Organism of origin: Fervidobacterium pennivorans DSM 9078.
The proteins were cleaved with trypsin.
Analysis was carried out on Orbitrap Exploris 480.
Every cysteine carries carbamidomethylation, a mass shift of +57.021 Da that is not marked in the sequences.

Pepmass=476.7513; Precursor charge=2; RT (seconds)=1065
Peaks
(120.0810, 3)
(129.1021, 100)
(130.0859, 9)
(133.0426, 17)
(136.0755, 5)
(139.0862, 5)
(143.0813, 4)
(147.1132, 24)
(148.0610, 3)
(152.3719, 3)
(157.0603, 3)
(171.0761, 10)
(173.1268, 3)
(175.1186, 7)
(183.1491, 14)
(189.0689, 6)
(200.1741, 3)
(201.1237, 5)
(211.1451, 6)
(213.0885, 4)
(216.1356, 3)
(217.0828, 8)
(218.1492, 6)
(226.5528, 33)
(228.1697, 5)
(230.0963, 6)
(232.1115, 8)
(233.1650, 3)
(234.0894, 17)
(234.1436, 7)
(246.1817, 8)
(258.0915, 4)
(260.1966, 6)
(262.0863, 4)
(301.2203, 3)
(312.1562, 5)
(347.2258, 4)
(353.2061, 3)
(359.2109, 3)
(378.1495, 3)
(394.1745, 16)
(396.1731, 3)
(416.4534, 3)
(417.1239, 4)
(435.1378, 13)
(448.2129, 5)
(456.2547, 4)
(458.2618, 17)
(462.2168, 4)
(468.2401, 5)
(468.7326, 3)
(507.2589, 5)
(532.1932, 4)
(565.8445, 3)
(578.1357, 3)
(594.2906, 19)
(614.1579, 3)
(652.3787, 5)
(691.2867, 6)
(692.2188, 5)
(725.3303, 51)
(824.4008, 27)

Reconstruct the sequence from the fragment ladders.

Precursor m/z = 476.7513, charge = 2+, neutral mass = 951.488 Da.

y ladder, starting at 19.018 for water plus a proton, read from the C-terminus:
y1 147.1132: +128.0954 = K
y2 234.1436: +87.0304 = S
y3 394.1745: +160.0309 = C(+57.02)
y4 507.2589: +113.0844 = L/I
y5 594.2906: +87.0317 = S
y6 725.3303: +131.0397 = M
y7 824.4008: +99.0705 = V
Remaining mass between the last y ion and MH+: 128.09 = K

b series (read from the N-terminus; start 1.007, a proton):
b2 228.1697: +227.1624 = tentatively K + V, order unknown
b3 359.2109: +131.0412 = M

The matching peptide is KVMSLCSK; 951.488 Da is its calculated mass. The masses do not tell L from I, so that choice is not read from the ladders.

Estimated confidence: confident
Assigned peaks: 129.1021 y1-H2O+; 725.3303 y6+; 824.4008 y7+; 147.1132 y1+; 594.2906 y5+; 133.0426 immonium C(cam); 394.1745 y3+; 130.0859 y1-NH3+; 234.1436 y2+; 211.1451 b2-NH3+; 507.2589 y4+; 468.2401 parent-NH3++; 228.1697 b2+; 359.2109 b3+; 200.1741 a2+; 216.1356 y2-H2O+